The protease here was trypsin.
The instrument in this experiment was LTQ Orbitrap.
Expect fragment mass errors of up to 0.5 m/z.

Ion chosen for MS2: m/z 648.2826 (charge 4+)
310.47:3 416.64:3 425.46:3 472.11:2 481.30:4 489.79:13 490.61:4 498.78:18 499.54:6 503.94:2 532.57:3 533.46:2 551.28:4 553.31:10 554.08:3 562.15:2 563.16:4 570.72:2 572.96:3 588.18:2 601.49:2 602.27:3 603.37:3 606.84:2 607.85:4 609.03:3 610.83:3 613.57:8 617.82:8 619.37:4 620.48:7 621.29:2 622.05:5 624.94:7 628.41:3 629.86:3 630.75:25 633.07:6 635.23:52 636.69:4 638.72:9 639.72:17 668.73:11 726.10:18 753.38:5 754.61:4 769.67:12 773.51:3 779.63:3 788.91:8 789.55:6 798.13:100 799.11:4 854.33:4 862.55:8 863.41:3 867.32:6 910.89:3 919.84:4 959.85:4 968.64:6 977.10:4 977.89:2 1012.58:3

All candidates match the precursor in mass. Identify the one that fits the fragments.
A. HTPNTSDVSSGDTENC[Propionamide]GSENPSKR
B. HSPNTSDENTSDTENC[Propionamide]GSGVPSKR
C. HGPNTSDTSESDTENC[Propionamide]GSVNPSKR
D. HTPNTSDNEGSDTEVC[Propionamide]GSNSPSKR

D, HTPNTSDNEGSDTEVC[Propionamide]GSNSPSKR. Match counts for b and y ions: 8 for A, 4 for B, 3 for C and 20 for D.

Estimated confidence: very likely, 85%
Peak annotations: 553.31: y10++ | 668.73: y12++ | 726.10: y13++ | 769.67: y14++ | 798.13: y15++ | 862.55: y16++ | 613.57: y17+++ | 551.28: b5 | 753.38: b7 | 867.32: b8 | 498.78: b9++ | 489.79: b9-H2O++